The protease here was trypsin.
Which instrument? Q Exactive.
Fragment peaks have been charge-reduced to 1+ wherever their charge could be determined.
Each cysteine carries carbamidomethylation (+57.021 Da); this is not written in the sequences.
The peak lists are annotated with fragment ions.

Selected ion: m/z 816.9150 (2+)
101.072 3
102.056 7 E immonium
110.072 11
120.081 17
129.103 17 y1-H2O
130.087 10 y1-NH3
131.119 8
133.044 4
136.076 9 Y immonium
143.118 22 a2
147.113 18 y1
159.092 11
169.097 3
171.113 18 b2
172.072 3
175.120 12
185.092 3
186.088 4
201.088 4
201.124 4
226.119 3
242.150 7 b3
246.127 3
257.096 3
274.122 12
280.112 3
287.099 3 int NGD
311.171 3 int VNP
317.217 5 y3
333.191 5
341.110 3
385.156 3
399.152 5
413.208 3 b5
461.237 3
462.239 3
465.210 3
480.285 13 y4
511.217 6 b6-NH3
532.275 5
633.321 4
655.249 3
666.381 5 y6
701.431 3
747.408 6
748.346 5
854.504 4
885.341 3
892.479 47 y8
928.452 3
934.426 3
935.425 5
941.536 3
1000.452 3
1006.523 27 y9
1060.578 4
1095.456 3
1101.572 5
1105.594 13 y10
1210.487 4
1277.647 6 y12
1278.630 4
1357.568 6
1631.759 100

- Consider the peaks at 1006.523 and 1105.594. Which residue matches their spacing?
  The gap equals 99.071 and corresponds to valine (V), which has a residue mass of 99.068.

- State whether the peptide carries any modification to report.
  No modifications to list.

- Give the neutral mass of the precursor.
  (m/z − 1.00728) × 2 = 1631.815 Da.

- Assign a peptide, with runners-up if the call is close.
  GIANGDVNPESVYGIK
Est. probability: 0.99

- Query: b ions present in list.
  b2, b3 and b5.

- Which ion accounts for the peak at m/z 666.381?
  m/z 666.381: y6, the last 6 residues (SVYGIK), charge 1+.